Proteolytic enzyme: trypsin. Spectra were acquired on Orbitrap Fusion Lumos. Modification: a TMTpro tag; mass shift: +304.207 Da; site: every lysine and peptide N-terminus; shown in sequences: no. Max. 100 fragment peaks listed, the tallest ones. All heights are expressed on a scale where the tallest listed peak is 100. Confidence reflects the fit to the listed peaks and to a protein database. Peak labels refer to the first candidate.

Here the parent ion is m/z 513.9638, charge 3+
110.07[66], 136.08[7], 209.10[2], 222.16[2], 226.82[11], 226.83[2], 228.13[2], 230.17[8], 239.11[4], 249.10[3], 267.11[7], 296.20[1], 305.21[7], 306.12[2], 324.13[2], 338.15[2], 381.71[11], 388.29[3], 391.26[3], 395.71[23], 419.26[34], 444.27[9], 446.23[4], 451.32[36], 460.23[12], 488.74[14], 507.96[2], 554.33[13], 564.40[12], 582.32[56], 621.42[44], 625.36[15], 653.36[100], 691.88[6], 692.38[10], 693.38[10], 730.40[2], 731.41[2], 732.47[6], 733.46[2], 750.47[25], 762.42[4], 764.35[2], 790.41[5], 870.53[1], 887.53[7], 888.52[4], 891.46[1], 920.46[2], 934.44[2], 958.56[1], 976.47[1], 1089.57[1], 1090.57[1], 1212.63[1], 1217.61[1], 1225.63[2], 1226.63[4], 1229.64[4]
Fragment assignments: 451.32: y1 | 564.40: y2 | 621.42: y3 | 750.47: y4 | 887.53: y5 | 444.27: y5++ | 958.56: y6 | 419.26: b1 | 582.32: b2 | 653.36: b3 | 790.41: b4 | 395.71: b4++ | 460.23: b5++ | 976.47: b6 | 488.74: b6++ | 1089.57: b7 | 391.26: a1 | 554.33: a2 | 625.36: a3 | 762.42: a4 | 507.96: precursor-H2O+++ | 209.10: int AH | 239.11: int HE-CO | 249.10: int HE-H2O | 267.11: int HE | 306.12: int HEG-H2O | 324.13: int HEG | 338.15: int AHE | 110.07: immonium H | 136.08: immonium Y | 305.21: whole tag | 1090.57: b7 isotope
Potential peptides:
  NYAHEGLK (confidence 99%)
Formula: C57[13C]14H112N14[15N]4O19; Calculated monoisotopic mass: 1538.8702 Da; Mass error: -0.4 ppm; Explained intensity: 83%; Precursor neutral mass: 1538.870 Da; Residues the ladder does not order: none